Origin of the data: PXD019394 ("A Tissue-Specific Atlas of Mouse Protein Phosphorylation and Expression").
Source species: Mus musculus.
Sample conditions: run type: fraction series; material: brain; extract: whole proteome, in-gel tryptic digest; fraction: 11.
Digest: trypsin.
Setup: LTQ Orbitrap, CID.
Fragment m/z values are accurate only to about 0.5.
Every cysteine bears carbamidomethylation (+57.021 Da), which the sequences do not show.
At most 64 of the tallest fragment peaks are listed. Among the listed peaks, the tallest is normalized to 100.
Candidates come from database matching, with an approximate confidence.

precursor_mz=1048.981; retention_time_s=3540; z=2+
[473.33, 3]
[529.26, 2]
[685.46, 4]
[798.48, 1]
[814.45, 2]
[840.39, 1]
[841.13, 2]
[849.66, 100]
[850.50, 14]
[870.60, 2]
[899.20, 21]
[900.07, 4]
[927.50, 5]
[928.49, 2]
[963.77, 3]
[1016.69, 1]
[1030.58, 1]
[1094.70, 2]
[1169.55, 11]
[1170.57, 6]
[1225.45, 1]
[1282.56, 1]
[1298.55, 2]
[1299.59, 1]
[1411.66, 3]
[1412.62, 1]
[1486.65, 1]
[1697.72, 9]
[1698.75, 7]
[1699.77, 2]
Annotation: 473.33 = y5, 685.46 = y7 +PD, 814.45 = y8 +E, 1169.55 = y11 +PEE, 1697.72 = y17, 849.66 = y17 2+, 899.20 = y18 2+ +V, 798.48 = b8, 927.50 = b9 +E, 1282.56 = b12 +PEE, 928.49 = b9 M+1, 1170.57 = y11 M+1, 1698.75 = y17 M+1
Possible identities:
1. WIVPGGGMEPEEEPDGAAVR with an M+1 precursor, probability 40%